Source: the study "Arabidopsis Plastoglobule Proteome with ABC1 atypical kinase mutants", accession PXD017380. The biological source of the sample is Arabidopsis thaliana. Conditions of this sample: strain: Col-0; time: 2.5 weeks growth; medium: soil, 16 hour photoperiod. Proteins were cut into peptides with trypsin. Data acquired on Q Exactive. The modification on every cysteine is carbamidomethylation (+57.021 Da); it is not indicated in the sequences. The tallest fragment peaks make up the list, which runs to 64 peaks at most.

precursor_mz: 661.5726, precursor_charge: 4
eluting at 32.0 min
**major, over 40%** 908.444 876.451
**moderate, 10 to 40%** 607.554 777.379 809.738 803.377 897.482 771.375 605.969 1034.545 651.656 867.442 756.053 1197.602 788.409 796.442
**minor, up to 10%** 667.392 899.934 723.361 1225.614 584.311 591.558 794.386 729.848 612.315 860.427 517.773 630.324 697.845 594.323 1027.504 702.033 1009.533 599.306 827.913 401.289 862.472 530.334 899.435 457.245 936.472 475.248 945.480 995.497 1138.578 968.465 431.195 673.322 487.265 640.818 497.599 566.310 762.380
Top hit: ESPYLTHPIFNM(ox)YHTEHELLR - 99%
Modified residues: oxidation on M12 | Formula: C120H175N31O35S | Calculated monoisotopic mass: 2642.2588 Da | Precursor mass error: +1.0 ppm | Share of listed intensity explained: 73% | Neutral mass: 2642.261 Da | Residues whose order the peaks leave open: E1-S2, Y4-L5, P8-I9, N11-M12, L19-R21
Fragment matches:
y3	401.289
y4	530.334
y5	667.392
y6	796.442
y7	897.482
y8	1034.545
y8^2	517.773
y9	1197.602
y9^2	599.306
y11^2	729.848
y12^2	803.377
y14^2	908.444
y14^3	605.969
y15^3	651.656
y16^2	1027.504
y18^3	777.379
y19^3	809.738
y19^4	607.554
y11-64^2	697.845
y12-18^2	794.386
y14-64^2	876.451
y14-18^2	899.435
y14-17^2	899.934
y15-17^2	968.465
b6-18	673.322
internal PYLTH	612.315